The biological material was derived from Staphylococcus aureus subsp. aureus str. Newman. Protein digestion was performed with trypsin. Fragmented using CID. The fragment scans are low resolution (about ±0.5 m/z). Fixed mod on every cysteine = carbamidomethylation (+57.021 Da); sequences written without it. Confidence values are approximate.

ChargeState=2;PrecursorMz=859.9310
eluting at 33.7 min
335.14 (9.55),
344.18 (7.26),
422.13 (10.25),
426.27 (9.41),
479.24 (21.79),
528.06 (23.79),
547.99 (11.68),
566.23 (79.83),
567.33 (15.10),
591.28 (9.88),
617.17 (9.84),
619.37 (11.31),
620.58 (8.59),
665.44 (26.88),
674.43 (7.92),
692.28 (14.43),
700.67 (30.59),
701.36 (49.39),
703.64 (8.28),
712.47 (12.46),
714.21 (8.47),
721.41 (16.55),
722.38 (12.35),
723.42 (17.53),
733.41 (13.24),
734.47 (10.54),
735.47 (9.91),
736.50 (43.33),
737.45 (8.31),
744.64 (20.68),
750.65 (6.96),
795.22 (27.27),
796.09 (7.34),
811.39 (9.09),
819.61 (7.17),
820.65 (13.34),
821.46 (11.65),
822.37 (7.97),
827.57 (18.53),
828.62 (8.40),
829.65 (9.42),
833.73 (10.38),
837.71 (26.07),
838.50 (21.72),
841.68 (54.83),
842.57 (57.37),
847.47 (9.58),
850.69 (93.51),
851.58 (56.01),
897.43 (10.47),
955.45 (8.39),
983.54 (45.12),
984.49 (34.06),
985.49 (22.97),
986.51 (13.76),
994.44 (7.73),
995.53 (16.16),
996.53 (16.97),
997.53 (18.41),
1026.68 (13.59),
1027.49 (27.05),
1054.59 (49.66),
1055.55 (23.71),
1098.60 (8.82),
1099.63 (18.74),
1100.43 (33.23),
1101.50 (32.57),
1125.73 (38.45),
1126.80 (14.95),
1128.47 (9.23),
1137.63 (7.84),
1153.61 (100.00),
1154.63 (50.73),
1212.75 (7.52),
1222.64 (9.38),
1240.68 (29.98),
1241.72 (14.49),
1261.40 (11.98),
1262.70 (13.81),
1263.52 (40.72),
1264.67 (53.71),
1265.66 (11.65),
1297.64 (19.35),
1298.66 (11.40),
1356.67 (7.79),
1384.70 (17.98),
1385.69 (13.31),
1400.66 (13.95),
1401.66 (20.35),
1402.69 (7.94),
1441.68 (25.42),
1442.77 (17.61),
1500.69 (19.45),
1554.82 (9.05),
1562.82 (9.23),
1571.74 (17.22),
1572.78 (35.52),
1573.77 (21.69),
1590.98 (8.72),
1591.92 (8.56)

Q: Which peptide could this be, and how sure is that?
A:
* RVAYTTYQAVSGSGMK, probability 0.99

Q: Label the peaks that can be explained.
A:
- b10, 1153.61
- prec-H2O 2+, 850.69
- y6, 566.23
- b10 iso1, 1154.63
- b9, 1054.59
- b8, 983.54
- y8, 736.50
- b15, 1572.78
- b8 iso1, 984.49
- b11, 1240.68
- y10, 1027.49
- y7, 665.44
- b14, 1441.68
- b9 iso1, 1055.55
- y5, 479.24
- b15 iso1, 1573.77
- b12, 1297.64
- a7, 827.57
- b13, 1384.70
- b14 iso1, 1442.77
- y6 iso1, 567.33
- b11 iso1, 1241.72
- b6, 692.28
- b13 iso1, 1385.69
- b12 iso1, 1298.66
- y4, 422.13
- b5, 591.28
- y9-NH3, 847.47
- y3, 335.14
- b11-H2O, 1222.64
- y11, 1128.47
- y15, 1562.82
- b15-H2O, 1554.82
- y8 iso1, 737.45
- b6-H2O, 674.43
- a13, 1356.67

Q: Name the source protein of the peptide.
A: Aspartate-semialdehyde dehydrogenase (asd, A0A0H3KGC8), residues 146 to 161.